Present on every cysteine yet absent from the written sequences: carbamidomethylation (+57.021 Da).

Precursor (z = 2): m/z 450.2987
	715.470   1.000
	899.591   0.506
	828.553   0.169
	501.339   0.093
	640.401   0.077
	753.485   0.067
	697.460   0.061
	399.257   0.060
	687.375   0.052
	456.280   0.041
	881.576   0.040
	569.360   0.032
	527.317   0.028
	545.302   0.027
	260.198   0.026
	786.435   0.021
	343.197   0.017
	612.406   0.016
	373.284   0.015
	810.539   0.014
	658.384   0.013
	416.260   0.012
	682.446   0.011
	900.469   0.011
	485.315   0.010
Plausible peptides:
- AIK[+86.0368]QIIK (prob. 0.80)
- AIK[+86.0368]QLIK (prob. 0.10)
Leucine and isoleucine cannot be told apart here.
Observed mass: 898.583 Da
Explained peaks (top candidate):
  260.198 y2
  373.284 y3
  501.339 y4
  715.470 y5
  828.553 y6
  399.257 b3
  527.317 b4
  640.401 b5
  753.485 b6
  612.406 a5
  899.591 parent
  343.197 internal K[+86.0368]Q
  456.280 internal IK[+86.0368]Q

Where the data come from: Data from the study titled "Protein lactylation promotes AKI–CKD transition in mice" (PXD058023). Derived from Mus musculus. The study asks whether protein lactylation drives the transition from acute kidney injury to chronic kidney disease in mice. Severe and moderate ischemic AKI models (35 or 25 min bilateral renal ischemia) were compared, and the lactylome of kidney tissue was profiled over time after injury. Conditions of this sample: material: kidney. The protease used was trypsin. The experiment used timsTOF Pro as its mass spectrometer. Where isotope peaks gave a fragment's charge, it was converted to its singly charged m/z.